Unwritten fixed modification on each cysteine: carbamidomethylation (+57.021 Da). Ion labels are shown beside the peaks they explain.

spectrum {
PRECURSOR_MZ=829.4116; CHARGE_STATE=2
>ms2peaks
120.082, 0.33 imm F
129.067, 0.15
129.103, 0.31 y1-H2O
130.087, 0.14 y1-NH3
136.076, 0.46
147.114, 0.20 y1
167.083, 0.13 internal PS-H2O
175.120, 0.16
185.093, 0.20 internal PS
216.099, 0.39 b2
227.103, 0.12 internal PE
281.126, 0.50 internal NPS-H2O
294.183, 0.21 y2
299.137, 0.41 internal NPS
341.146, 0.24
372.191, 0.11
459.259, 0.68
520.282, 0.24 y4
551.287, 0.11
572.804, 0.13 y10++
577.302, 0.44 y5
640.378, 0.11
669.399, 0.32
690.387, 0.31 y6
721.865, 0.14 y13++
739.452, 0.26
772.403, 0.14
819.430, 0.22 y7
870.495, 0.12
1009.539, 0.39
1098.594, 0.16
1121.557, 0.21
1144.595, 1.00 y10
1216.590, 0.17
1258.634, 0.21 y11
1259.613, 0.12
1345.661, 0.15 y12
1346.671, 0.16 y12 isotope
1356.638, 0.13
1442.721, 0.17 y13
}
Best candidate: TNPSNPS(+27.99)IELGPEFK [0.85]
Theoretical neutral mass: 1656.7995 Da | Error: +5.5 ppm | Share of listed intensity explained: 60% | Cleavages seen: 10 of 14 | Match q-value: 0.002 | Precursor neutral mass: 1656.809 Da

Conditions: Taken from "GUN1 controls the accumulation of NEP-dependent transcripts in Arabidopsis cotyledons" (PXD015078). Taxonomy: Arabidopsis thaliana. Sample details: strain: Col-0; genotype: wild type; material: seedlings (cotyledons); treatment: lincomycin; time: 6 days after sowing; extract: soluble protein fraction. Protease: trypsin. The instrument was Q Exactive.